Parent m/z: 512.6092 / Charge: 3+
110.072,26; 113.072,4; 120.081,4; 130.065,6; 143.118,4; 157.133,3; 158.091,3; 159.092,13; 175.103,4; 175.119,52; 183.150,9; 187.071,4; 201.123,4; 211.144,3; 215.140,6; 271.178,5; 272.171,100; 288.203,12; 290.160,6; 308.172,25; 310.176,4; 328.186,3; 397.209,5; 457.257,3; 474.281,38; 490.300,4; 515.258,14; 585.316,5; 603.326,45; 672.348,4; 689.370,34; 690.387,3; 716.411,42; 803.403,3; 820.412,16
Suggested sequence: AVHPLNGMLEWLR, probability 0.99
Molecular formula: C70H110N20O17S; Intensity explained: 67%; Cleavages seen: 7 of 12; From protein: Magnesium and cobalt transport protein CorA (NMQ05_00795, A0ACD4B5Y4)
Peak assignments: immonium H = 110.072; a2 = 143.118; y1-17 = 158.091; immonium W = 159.092; y1 = 175.119; internal PL-28 = 183.150; internal PL = 211.144; y2-17 = 271.178; y2 = 288.203; b3-18 = 290.160; b3 = 308.172; y3-17 = 457.257; y3 = 474.281; y4-18 = 585.316; y4 = 603.326; b7-17 = 672.348; b7 = 689.370; y5 = 716.411; b8 = 820.412

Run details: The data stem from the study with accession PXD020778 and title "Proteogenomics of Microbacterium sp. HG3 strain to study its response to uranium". The sample derives from Microbacterium sp. Sample conditions: strain: HG3. Digestion enzyme: trypsin. Instrument for these spectra: Q Exactive HF.